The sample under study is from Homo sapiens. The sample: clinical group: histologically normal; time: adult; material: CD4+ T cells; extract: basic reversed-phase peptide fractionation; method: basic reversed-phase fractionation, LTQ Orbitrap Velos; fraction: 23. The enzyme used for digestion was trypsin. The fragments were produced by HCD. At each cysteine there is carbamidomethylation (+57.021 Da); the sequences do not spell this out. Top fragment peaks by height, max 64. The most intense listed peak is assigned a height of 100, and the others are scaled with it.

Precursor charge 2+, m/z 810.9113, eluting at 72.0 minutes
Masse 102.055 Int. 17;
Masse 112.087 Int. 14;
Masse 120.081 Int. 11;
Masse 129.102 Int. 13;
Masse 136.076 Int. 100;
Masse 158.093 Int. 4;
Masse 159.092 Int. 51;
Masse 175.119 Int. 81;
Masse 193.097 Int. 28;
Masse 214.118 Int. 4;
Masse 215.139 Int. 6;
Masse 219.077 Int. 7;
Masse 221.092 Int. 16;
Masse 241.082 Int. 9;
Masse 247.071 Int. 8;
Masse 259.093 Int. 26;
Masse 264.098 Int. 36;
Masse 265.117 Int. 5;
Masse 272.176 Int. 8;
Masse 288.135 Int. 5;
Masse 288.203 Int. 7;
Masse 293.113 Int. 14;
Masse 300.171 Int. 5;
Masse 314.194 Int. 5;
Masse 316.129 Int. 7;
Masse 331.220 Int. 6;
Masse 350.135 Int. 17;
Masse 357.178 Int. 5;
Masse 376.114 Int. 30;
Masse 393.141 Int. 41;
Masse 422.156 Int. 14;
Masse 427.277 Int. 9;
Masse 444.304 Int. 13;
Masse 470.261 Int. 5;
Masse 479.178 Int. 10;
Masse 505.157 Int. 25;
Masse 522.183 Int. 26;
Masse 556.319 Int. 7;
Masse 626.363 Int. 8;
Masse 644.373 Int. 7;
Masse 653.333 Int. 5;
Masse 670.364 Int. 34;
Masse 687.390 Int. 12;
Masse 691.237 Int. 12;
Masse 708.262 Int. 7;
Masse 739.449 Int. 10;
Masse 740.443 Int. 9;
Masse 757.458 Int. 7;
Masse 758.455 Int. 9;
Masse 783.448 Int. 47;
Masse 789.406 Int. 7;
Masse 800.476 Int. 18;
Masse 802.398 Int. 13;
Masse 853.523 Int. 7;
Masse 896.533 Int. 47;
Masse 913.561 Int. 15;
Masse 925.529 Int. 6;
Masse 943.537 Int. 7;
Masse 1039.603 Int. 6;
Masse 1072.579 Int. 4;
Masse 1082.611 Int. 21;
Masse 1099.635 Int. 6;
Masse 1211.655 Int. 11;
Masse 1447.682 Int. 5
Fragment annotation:
175.119  y1+
331.220  y2+
444.304  y3+
687.390  y5+
800.476  y6+
913.561  y7+
1099.635  y8+
264.098  b2+
393.141  b3+
522.183  b4+
708.262  b5+
158.093  y1-NH3+
314.194  y2-NH3+
427.277  y3-NH3+
556.319  y4-NH3+
670.364  y5-NH3+
783.448  y6-NH3+
896.533  y7-NH3+
1082.611  y8-NH3+
1211.655  y9-NH3+
802.398  parent-NH3++
241.082  int. EE-H2O
259.093  int. EE
265.117  int. YE-CO
272.176  int. WL-CO
288.135  int. EW-CO
293.113  int. YE
300.171  int. WL
316.129  int. EW
357.178  int. LNE
422.156  int. YEE
470.261  int. LLNE
102.055  imm. E
112.087  imm. R-NH3
136.076  imm. Y
159.092  imm. W
Best hit: [Carbamyl]-GYEEWLLNEIRR
ID confidence: 0.99
Could also be: none found
PTMs: carbamylation on the N-terminus
Precursor mass error: +1.5 ppm
Share of listed intensity explained: 72%
Bonds covered: 9 of 11
Observed mass: 1619.808 Da
Stretches of unproven order: G1-Y2, N8-E9